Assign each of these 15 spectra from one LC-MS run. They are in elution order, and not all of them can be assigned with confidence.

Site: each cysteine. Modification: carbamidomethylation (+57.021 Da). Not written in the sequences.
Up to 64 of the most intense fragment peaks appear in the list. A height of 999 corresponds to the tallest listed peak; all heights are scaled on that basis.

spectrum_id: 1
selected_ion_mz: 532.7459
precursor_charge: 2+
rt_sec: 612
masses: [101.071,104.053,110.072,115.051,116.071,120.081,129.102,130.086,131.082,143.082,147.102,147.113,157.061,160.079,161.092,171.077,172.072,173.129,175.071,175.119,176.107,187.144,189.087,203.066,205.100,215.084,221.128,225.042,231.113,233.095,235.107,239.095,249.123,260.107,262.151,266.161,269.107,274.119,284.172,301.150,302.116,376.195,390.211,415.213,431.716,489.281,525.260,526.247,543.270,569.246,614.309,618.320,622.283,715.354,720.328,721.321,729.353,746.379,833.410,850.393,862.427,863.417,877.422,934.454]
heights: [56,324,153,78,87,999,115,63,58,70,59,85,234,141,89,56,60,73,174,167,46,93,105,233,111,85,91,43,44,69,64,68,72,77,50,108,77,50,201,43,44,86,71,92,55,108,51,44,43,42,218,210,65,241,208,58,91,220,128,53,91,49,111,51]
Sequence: SDFTAQMHK
Certainty: high, 99%
Precursor mass error: +1.5 ppm
Intensity explained: 51%
Bond coverage: 7 of 8
Ions assigned:
- imm Q, 101.071
- imm M, 104.053
- imm H, 110.072
- imm F, 120.081
- y(1)-H2O, 129.102
- y(1)-NH3, 130.086
- y(1), 147.113
- a(2), 175.071
- b(2), 203.066
- internal FT-CO, 221.128
- internal FT-H2O, 231.113
- internal FT, 249.123
- internal QM, 260.107
- y(2)-H2O, 266.161
- internal MH, 269.107
- y(2), 284.172
- internal TAQ, 301.150
- y(3), 415.213
- y(7)^2+, 431.716
- y(4)-H2O, 525.260
- y(4)-NH3, 526.247
- y(4), 543.270
- y(5), 614.309
- y(6), 715.354
- y(7), 862.427
Probably co-isolated: STMQELNSR [z=2] - y(1) 175.119, b(2) 189.087, y(2) 262.151, y(3) 376.195, y(4) 489.281, y(5) 618.320, y(6) 746.379, y(7) 877.422

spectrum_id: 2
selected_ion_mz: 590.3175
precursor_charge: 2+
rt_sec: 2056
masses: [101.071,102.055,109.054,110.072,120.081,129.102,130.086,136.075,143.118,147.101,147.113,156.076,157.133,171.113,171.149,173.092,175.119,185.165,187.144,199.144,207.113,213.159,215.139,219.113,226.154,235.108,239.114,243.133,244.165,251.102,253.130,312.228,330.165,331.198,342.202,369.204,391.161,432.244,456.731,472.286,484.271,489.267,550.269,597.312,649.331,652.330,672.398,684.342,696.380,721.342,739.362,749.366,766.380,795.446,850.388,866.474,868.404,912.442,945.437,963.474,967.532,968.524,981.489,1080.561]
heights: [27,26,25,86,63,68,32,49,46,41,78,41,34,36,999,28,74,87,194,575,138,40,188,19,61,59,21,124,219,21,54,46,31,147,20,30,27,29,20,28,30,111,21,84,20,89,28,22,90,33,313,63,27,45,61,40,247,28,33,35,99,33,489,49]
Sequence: VVLESYGTSPK
Certainty: high, 99%
Precursor mass error: +1.8 ppm
Intensity explained: 70%
Bond coverage: 10 of 10
Ions assigned:
- imm E, 102.055
- y(1)-H2O, 129.102
- y(1)-NH3, 130.086
- imm Y, 136.075
- y(1), 147.113
- a(2), 171.149
- internal VL-CO, 185.165
- b(2), 199.144
- internal VL, 213.159
- internal LE-CO, 215.139
- y(2)-H2O, 226.154
- internal LE, 243.133
- y(2), 244.165
- internal SY, 251.102
- b(3), 312.228
- internal LES, 330.165
- y(3), 331.198
- internal VLE, 342.202
- y(4), 432.244
- y(5), 489.267
- y(6), 652.330
- y(7), 739.362
- y(8)-H2O, 850.388
- y(8), 868.404
- y(9)-H2O, 963.474
- y(9), 981.489
- y(10), 1080.561

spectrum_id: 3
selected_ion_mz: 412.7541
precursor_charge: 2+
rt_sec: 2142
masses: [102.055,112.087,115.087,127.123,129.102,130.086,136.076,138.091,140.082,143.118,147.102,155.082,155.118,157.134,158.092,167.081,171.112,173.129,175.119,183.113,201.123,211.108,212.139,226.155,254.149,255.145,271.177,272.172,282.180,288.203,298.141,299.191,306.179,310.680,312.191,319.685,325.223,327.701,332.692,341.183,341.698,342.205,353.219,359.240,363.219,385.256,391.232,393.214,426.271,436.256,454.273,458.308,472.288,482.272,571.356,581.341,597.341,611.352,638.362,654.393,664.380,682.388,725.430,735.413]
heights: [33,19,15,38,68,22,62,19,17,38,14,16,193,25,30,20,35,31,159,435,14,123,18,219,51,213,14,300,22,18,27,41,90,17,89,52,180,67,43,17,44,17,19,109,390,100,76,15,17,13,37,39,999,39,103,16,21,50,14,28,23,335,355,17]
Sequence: AVALTPPR
Certainty: low, 50%
Runners-up: other - low, 50%
Ions assigned:
- imm R-NH3, 112.087
- a(2), 143.118
- y(1)-NH3, 158.092
- b(2), 171.112
- y(1), 175.119
- y(2)-NH3, 255.145
- y(2), 272.172
- y(6)^2+, 327.701
- y(6), 654.393

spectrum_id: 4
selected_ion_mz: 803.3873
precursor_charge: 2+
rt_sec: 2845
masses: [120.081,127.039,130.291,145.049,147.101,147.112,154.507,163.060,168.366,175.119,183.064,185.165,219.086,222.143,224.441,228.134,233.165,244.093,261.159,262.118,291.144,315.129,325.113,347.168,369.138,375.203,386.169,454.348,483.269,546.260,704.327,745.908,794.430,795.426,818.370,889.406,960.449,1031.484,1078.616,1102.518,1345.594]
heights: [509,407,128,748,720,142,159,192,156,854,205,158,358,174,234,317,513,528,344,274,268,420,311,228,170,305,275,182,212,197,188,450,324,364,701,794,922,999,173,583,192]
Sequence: LFNEAAAANSAAGAGDR
Certainty: high, 99%
Precursor mass error: +3.6 ppm
Intensity explained: 56%
Bond coverage: 11 of 16
Ions assigned:
- imm F, 120.081
- y(1), 175.119
- a(2), 233.165
- internal NE, 244.093
- b(2), 261.159
- internal FN, 262.118
- internal NEA, 315.129
- y(3), 347.168
- b(3), 375.203
- y(6), 546.260
- y(8), 704.327
- y(9), 818.370
- y(10), 889.406
- y(11), 960.449
- y(12), 1031.484
- y(13), 1102.518
- y(15), 1345.594

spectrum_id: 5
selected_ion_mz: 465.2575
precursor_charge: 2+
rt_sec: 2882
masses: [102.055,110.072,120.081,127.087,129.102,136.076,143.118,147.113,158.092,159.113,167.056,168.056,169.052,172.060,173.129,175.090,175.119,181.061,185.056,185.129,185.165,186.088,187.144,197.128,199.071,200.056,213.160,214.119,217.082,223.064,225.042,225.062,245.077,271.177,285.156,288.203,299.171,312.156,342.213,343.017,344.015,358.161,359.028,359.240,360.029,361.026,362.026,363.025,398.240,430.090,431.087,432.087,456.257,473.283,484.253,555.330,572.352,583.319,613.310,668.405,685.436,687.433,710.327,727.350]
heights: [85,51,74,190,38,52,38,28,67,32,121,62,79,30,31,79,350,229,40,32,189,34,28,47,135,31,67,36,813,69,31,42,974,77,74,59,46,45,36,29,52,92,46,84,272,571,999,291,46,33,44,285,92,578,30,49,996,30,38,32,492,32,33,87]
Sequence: DEIVNALR
Certainty: high, 99%
Precursor mass error: +2.9 ppm
Intensity explained: 54%
Bond coverage: 6 of 7
Ions assigned:
- imm E, 102.055
- y(1)-NH3, 158.092
- y(1), 175.119
- internal AL, 185.129
- internal IV-CO, 185.165
- internal NA, 186.088
- internal IV, 213.160
- internal VN, 214.119
- a(2), 217.082
- b(2), 245.077
- y(2)-NH3, 271.177
- internal VNA, 285.156
- y(2), 288.203
- internal NAL, 299.171
- y(3)-NH3, 342.213
- b(3), 358.161
- y(3), 359.240
- internal IVNA, 398.240
- y(4), 473.283
- y(5)-NH3, 555.330
- y(5), 572.352
- y(6)-NH3, 668.405
- y(6), 685.436

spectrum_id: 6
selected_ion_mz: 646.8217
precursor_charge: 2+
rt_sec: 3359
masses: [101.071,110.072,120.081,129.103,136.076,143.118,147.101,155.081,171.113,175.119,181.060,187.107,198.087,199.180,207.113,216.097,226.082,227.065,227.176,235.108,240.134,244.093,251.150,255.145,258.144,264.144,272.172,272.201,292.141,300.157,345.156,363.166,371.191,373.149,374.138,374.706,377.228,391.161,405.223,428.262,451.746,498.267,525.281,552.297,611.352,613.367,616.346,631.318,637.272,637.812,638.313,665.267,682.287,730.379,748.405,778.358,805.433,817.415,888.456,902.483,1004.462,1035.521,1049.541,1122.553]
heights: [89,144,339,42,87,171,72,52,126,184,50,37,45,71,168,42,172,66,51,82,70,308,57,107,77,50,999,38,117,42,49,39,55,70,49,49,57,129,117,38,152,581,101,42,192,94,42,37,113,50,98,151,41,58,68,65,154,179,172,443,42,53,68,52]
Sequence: QDFPGHIPEPR
Certainty: high, 99%
Precursor mass error: -1.6 ppm
Intensity explained: 70%
Bond coverage: 8 of 10
Ions assigned:
- a(1), 101.071
- imm H, 110.072
- imm F, 120.081
- internal PG, 155.081
- y(1), 175.119
- a(2), 216.097
- b(2)-H2O, 226.082
- b(2)-NH3, 227.065
- b(2), 244.093
- internal HI, 251.150
- y(2)-NH3, 255.145
- y(2), 272.172
- internal PGH, 292.141
- a(3), 363.166
- b(3)-H2O, 373.149
- b(3)-NH3, 374.138
- y(6)^2+, 374.706
- b(3), 391.161
- internal PGHI, 405.223
- y(8)^2+, 451.746
- y(4), 498.267
- y(9)^2+, 525.281
- y(5), 611.352
- internal PGHIPE, 631.318
- prec-H2O^2+, 637.812
- prec-NH3^2+, 638.313
- b(6)-NH3, 665.267
- b(6), 682.287
- y(6), 748.405
- b(7)-NH3, 778.358
- y(7), 805.433
- y(8), 902.483
- y(9), 1049.541
Probably co-isolated: GLSFASNTSGPVR [z=2] - b(2) 171.113, b(3) 258.144, y(4) 428.262, y(7) 730.379, y(8) 817.415, y(9) 888.456, y(10) 1035.521, y(11) 1122.553

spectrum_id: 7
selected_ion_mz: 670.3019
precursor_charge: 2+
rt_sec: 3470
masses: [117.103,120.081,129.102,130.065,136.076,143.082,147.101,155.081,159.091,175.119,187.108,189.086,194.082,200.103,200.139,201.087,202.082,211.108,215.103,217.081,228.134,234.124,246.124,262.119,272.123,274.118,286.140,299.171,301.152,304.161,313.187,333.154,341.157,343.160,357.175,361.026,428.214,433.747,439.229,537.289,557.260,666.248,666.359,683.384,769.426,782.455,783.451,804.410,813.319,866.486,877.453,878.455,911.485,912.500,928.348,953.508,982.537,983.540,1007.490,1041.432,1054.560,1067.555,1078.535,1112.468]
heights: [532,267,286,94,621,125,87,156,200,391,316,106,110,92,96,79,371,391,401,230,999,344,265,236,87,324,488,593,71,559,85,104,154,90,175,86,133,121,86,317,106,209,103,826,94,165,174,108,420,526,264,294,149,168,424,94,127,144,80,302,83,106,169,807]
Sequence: VQALDFSCDER
Certainty: high, 99%
Precursor mass error: +1.4 ppm
Intensity explained: 34%
Bond coverage: 7 of 10
Ions assigned:
- imm F, 120.081
- y(1), 175.119
- a(2), 200.139
- b(2)-NH3, 211.108
- b(2), 228.134
- b(3), 299.171
- y(2), 304.161
- internal QAL, 313.187
- y(5), 666.248
- y(6), 813.319
- y(7), 928.348
- y(8), 1041.432
- y(9), 1112.468
Probably co-isolated: DVAAAEVPAGPVSR [z=2] - b(2) 215.103, b(3) 286.140, b(4) 357.175, b(5) 428.214, b(6) 557.260, y(7) 683.384, y(8) 782.455, y(10) 982.537

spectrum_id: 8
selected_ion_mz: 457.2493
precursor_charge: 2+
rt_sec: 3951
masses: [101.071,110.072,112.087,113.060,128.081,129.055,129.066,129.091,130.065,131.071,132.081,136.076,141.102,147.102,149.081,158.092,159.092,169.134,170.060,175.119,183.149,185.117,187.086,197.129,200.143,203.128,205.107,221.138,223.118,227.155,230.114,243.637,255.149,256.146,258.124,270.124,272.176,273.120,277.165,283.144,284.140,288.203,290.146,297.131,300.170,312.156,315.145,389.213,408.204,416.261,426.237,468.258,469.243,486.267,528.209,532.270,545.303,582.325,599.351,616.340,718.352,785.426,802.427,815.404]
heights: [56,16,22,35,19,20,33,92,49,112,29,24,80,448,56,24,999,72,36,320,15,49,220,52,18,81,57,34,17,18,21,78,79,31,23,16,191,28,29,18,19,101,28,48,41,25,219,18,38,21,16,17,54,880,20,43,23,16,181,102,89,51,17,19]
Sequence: GAWLPVDR
Certainty: high, 99%
Precursor mass error: +2.5 ppm
Intensity explained: 61%
Bond coverage: 6 of 7
Ions assigned:
- a(2), 101.071
- imm R-NH3, 112.087
- b(2), 129.066
- y(1)-NH3, 158.092
- imm W, 159.092
- internal PV-CO, 169.134
- y(1), 175.119
- internal PV, 197.129
- y(4)^2+, 243.637
- internal AW, 258.124
- internal WL-CO, 272.176
- y(2)-NH3, 273.120
- y(2), 290.146
- b(3)-H2O, 297.131
- internal WL, 300.170
- internal PVD, 312.156
- b(3), 315.145
- y(3), 389.213
- y(4)-H2O, 468.258
- y(4)-NH3, 469.243
- y(4), 486.267
- y(5)-NH3, 582.325
- y(5), 599.351
- y(6), 785.426

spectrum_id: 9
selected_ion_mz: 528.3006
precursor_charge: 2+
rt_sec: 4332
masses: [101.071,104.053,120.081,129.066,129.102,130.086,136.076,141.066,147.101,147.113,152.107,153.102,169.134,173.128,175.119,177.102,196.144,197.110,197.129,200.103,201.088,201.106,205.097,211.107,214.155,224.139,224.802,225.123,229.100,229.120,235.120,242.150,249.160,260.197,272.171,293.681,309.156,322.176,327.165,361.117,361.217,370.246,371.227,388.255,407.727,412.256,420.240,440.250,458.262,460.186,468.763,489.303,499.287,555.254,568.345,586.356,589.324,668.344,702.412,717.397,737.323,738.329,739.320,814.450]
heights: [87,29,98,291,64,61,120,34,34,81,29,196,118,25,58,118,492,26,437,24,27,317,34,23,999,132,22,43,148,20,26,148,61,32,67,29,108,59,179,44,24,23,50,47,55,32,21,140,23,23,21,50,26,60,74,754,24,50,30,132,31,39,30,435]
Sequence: QIPMPTQLK
Certainty: high, 99%
Precursor mass error: +2.0 ppm
Intensity explained: 61%
Bond coverage: 7 of 8
Ions assigned:
- a(1), 101.071
- imm M, 104.053
- y(1)-H2O, 129.102
- y(1)-NH3, 130.086
- y(1), 147.113
- internal PM-CO, 201.106
- a(2), 214.155
- b(2)-H2O, 224.139
- b(2)-NH3, 225.123
- internal PM, 229.100
- b(2), 242.150
- y(2), 260.197
- y(5)^2+, 293.681
- internal PTQ-H2O, 309.156
- b(3)-NH3, 322.176
- internal PTQ, 327.165
- y(3)-H2O, 370.246
- y(3)-NH3, 371.227
- y(3), 388.255
- y(7)^2+, 407.727
- internal PTQL, 440.250
- y(4), 489.303
- y(5)-H2O, 568.345
- y(5), 586.356
- b(6), 668.344
- y(6), 717.397
- y(7), 814.450

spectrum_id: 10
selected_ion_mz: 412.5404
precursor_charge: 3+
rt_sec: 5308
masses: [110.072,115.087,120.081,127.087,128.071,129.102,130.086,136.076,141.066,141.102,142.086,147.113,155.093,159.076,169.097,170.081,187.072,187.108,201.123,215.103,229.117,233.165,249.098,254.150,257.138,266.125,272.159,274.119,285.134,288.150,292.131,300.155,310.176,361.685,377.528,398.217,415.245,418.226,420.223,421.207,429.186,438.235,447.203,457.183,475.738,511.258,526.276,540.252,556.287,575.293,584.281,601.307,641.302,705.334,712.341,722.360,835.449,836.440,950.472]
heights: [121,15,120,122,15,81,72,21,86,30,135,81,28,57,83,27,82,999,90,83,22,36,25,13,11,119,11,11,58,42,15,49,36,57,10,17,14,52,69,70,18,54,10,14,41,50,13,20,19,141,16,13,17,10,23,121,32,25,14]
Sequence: DVADLFHQYK
Certainty: high, 99%
Precursor mass error: +0.9 ppm
Intensity explained: 78%
Bond coverage: 8 of 9
Ions assigned:
- imm H, 110.072
- imm F, 120.081
- y(1)-H2O, 129.102
- y(1)-NH3, 130.086
- imm Y, 136.076
- y(1), 147.113
- internal AD-CO, 159.076
- internal AD, 187.072
- a(2), 187.108
- internal DL-CO, 201.123
- b(2), 215.103
- internal DL, 229.117
- internal FH-CO, 257.138
- internal HQ, 266.125
- internal FH, 285.134
- y(4)^2+, 288.150
- internal QY, 292.131
- internal ADL, 300.155
- y(2), 310.176
- y(5)^2+, 361.685
- internal LFH, 398.217
- y(6)^2+, 418.226
- y(3)-H2O, 420.223
- y(3)-NH3, 421.207
- internal HQY, 429.186
- y(3), 438.235
- y(7)^2+, 475.738
- y(8)^2+, 511.258
- internal LFHQ, 526.276
- y(4), 575.293
- y(5)-NH3, 705.334
- y(5), 722.360
- y(6), 835.449
- y(7), 950.472

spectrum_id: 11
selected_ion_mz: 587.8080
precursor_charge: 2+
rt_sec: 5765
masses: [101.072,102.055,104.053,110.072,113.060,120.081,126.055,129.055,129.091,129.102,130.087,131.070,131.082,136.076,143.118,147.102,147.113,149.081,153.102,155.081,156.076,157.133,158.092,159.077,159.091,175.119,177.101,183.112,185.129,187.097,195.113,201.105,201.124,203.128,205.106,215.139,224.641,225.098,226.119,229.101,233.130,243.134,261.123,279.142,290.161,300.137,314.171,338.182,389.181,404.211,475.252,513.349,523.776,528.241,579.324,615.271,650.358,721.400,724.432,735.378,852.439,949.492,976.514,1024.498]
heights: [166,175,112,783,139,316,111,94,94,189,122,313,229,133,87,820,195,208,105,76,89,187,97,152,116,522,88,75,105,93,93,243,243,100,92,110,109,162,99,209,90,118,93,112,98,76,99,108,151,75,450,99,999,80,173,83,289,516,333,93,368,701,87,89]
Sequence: GAPPMAAFGSLR
Certainty: high, 99%
Precursor mass error: +4.2 ppm
Intensity explained: 38%
Bond coverage: 7 of 11
Ions assigned:
- a(2), 101.072
- imm M, 104.053
- imm F, 120.081
- y(1)-NH3, 158.092
- y(1), 175.119
- b(3), 226.119
- internal PMA, 300.137
- y(9)^2+, 475.252
- y(10)^2+, 523.776
- y(5), 579.324
- y(6), 650.358
- y(7), 721.400
- y(8), 852.439
- y(9), 949.492

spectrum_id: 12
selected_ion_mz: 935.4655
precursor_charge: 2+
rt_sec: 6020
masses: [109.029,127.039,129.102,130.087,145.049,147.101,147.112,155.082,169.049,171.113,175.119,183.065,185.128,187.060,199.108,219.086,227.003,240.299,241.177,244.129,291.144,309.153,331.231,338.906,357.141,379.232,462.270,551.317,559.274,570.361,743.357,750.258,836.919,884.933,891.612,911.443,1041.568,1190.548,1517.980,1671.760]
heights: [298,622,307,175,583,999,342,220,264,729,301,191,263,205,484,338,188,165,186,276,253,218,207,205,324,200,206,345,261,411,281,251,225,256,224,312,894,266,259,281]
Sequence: TPPLAAEVCSGGCPAALAK
Certainty: fairly high, 90%
Precursor mass error: +2.1 ppm
Intensity explained: 30%
Bond coverage: 7 of 18
Ions assigned:
- y(1)-H2O, 129.102
- y(1)-NH3, 130.087
- y(1), 147.112
- a(2), 171.113
- b(2), 199.108
- y(3), 331.231
- internal PPLA, 379.232
- b(5)-H2O, 462.270
- b(6), 551.317
- y(6), 570.361
- y(18)^2+, 884.933
- y(12), 1190.548

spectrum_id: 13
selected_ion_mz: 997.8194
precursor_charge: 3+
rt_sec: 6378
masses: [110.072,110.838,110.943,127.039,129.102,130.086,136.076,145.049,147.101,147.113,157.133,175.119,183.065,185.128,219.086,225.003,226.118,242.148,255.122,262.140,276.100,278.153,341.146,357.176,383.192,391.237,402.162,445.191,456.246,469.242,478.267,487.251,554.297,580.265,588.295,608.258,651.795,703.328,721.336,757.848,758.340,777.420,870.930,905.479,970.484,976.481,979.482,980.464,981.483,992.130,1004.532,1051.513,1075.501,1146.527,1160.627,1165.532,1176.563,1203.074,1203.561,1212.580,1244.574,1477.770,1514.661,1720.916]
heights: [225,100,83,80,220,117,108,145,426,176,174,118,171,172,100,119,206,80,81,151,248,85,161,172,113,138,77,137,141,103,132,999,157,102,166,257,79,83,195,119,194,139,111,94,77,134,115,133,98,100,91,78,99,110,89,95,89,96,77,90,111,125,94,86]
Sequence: ALGDVLAHQVGVTSEPDHSTM[Oxidation]ELTPQDK
Certainty: high, 99%
Precursor mass error: +2.4 ppm
Intensity explained: 51%
Bond coverage: 15 of 27
Ions assigned:
- imm H, 110.072
- y(1)-H2O, 129.102
- y(1)-NH3, 130.086
- y(1), 147.113
- a(2), 157.133
- b(2), 185.128
- internal PQ, 226.118
- b(3), 242.148
- y(2), 262.140
- internal PQD, 341.146
- b(4), 357.176
- b(5), 456.246
- y(4)-H2O, 469.242
- y(4), 487.251
- y(5), 588.295
- y(11)^2+, 651.795
- y(13)^2+, 757.848
- b(8), 777.420
- b(9), 905.479
- prec-CH4SO^3+, 976.481
- prec-NH3^3+, 992.130
- b(12), 1160.627
- y(10), 1165.532
- y(21)^2+, 1176.563
- y(22)-H2O^2+, 1203.074
- y(22)-NH3^2+, 1203.561
- b(24)-NH3^2+, 1244.574
- b(15), 1477.770
- y(13), 1514.661

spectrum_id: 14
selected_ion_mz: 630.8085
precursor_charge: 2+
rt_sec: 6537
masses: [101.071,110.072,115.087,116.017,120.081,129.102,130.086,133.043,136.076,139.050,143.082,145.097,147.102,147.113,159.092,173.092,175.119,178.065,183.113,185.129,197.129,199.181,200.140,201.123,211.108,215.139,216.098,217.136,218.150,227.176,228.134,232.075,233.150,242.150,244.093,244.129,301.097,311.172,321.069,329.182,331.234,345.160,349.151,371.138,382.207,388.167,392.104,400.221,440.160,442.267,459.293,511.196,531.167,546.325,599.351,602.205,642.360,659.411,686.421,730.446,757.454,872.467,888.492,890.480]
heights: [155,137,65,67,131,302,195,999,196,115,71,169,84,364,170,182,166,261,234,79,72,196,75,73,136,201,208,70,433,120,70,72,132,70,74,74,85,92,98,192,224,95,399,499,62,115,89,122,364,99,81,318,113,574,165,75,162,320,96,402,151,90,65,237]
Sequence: [Gln->pyro-Glu]-QVCCALSQIAK
Certainty: high, 99%
Precursor mass error: +1.8 ppm
Intensity explained: 54%
Bond coverage: 9 of 10
Ions assigned:
- imm Q, 101.071
- y(1)-H2O, 129.102
- y(1)-NH3, 130.086
- imm C(cam), 133.043
- y(1), 147.113
- a(2), 183.113
- y(2)-H2O, 200.140
- y(2)-NH3, 201.123
- b(2), 211.108
- y(2), 218.150
- internal LSQ-H2O, 311.172
- internal LSQ, 329.182
- y(3), 331.234
- internal CAL, 345.160
- b(3), 371.138
- internal CCA, 392.104
- internal ALSQ, 400.221
- y(4)-NH3, 442.267
- y(4), 459.293
- b(4), 531.167
- y(5), 546.325
- b(5), 602.205
- y(6), 659.411
- y(7), 730.446
- y(8)-H2O, 872.467
- y(8), 890.480

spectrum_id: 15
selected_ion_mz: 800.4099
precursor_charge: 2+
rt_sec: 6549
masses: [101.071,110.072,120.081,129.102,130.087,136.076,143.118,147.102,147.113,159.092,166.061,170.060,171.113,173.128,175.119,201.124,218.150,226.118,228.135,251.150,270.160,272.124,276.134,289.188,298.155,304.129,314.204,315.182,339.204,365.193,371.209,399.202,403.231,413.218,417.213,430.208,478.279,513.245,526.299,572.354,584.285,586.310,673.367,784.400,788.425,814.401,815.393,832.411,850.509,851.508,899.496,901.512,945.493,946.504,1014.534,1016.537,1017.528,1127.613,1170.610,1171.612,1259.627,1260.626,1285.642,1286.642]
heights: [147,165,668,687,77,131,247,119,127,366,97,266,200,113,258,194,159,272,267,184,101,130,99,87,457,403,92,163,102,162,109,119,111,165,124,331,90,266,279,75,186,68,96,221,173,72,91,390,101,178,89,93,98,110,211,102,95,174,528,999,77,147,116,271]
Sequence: WKDPQLPCTWLR
Certainty: high, 99%
Precursor mass error: +1.5 ppm
Intensity explained: 27%
Bond coverage: 6 of 11
Ions assigned:
- imm Q, 101.071
- imm W, 159.092
- y(1), 175.119
- b(2)-NH3, 298.155
- b(2), 315.182
- internal PQL, 339.204
- b(3), 430.208
- b(8)^2+, 513.245
- y(6)-H2O, 814.401
- y(6)-NH3, 815.393
- y(6), 832.411
- y(7), 945.493
- y(7) 13C, 946.504
- y(9), 1170.610
- y(10), 1285.642

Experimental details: The sample derives from Chlamydomonas reinhardtii. The study asks how different transition zone proteins control the protein composition of cilia in Chlamydomonas reinhardtii. Cilia were isolated from wild type and three transition zone mutants (tctn1, cep290, nphp4) and profiled by label-free proteomics. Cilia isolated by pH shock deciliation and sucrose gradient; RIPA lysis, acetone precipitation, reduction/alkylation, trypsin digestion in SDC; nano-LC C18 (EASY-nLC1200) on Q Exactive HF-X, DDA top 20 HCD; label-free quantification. Protease: trypsin. Fragmentation | HCD.